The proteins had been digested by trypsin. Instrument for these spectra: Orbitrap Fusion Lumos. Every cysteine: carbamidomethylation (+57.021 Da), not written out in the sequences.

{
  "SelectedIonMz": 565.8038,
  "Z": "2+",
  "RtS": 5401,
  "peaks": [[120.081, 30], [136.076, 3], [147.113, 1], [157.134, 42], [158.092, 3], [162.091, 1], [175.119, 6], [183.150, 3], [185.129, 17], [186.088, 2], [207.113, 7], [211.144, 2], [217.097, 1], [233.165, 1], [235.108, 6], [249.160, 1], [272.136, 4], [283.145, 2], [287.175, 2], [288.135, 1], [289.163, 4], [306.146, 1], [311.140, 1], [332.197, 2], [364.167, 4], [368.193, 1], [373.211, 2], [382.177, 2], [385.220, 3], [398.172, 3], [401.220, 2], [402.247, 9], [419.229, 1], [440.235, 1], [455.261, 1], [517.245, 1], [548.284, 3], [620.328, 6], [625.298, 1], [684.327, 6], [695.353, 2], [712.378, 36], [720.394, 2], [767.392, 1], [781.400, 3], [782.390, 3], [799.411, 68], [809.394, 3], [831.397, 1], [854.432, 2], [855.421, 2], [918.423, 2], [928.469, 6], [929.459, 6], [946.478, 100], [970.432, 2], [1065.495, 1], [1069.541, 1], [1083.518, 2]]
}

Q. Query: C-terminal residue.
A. That is arginine (R).

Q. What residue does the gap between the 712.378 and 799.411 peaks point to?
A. The spacing of 87.033 matches serine (S), whose residue mass is 87.032.

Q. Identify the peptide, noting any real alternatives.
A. AIFSFYLNR
Estimated probability: 99%
Other candidates: none close

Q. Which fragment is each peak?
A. F immonium 120.08; Y immonium 136.08; a2 157.13; y1-NH3 158.09; y1 175.12; b2 185.13; int. FS-CO 207.11; int. FS-H2O 217.10; int. FS 235.11; y2-NH3 272.14; int. FY-CO 283.15; y2 289.16; int. FY 311.14; b3 332.20; int. FSF-H2O 364.17; int. FSF 382.18; y3-NH3 385.22; int. SFY 398.17; b4-H2O 401.22; y3 402.25; b4 419.23; b5-H2O 548.28; y5-NH3 695.35; y5 712.38; y6-H2O 781.40; y6-NH3 782.39; y6 799.41; y7-H2O 928.47; y7-NH3 929.46; y7 946.48

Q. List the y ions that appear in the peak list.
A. y1, y2, y3, y5, y6 and y7.